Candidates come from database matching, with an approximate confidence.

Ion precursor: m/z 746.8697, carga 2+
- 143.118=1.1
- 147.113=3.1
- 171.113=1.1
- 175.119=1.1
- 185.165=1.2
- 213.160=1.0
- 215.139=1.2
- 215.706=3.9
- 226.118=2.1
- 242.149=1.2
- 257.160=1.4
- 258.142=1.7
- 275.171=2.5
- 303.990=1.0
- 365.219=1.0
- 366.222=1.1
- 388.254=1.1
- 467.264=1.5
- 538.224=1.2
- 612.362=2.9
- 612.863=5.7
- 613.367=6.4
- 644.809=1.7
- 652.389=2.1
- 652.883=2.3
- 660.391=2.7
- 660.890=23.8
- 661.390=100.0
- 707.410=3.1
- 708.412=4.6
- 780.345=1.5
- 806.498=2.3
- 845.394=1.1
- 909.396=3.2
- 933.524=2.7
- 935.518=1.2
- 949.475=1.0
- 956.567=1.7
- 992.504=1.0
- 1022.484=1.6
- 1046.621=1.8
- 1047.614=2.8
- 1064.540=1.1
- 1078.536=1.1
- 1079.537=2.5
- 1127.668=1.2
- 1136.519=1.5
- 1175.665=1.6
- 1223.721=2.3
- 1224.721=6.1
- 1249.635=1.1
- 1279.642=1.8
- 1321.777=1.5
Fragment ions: 175.119 [y1] | 226.118 [b3-18] | 538.224 [y4] | 780.345 [y6] | 845.394 [y7-64] | 909.396 [y7] | 1022.484 [y8] | 1136.519 [y9]
Call: VGSLNLEELSEM(+15.99)R (0.90)
PTMs: oxidation on M12
Matched intensity: 6%
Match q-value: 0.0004
Neutral mass: 1491.725 Da
Cleavage: one end was not made by the enzyme
Order taken from the database: V1-L4, E8-L9, S10-M12

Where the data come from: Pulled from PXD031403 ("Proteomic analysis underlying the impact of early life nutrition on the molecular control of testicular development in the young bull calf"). The sample analysed here came from Bos taurus. Conditions of this sample: material: testes parenchyma. Proteins were digested with trypsin. The mass spectrometer used was Q Exactive, with HCD as the fragmentation method.